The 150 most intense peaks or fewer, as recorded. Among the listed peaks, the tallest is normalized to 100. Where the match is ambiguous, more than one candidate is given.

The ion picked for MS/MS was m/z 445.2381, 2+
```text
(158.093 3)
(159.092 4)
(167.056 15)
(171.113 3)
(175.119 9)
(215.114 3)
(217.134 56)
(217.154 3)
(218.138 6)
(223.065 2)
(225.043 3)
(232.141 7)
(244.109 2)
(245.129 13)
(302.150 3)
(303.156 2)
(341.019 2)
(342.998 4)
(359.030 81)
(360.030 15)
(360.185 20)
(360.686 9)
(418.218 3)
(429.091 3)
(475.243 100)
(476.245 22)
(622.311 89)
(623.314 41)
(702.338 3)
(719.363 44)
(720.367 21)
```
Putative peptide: GLPFGWGR (confident)
Modified residues: none
Theoretical neutral mass: 888.4606 Da
Mass error: +1.2 ppm
Bond coverage: 6 of 7
Precursor neutral mass: 888.462 Da
Order taken from the database: G1-L2
Matched peaks: 158.09 is y1-NH3, 159.09 is imm W, 171.11 is b2, 175.12 is y1, 215.11 is y2-NH3, 217.13 is int. PF-CO, 218.14 is int. PF-CO isotope, 232.14 is y2, 244.11 is int. GW, 245.13 is int. PF, 302.15 is int. PFG, 360.19 is y6++, 360.69 is y6++ isotope, 418.22 is y3, 475.24 is y4, 476.25 is y4 isotope, 622.31 is y5, 623.31 is y5 isotope, 702.34 is y6-NH3, 719.36 is y6, 720.37 is y6 isotope

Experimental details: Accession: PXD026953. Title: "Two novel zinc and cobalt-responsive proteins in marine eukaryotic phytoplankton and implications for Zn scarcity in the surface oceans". Log-phase biomass pooled from duplicate cultures; SDS/HEPES lysis, DTT/iodoacetamide, magnetic bead (SP3-like) cleanup, overnight trypsin digestion; reverse-phase LC-MS/MS on a Q Exactive, technical triplicate injections, spectral counting. The digest was prepared with trypsin. Note that the instrument was Q Exactive.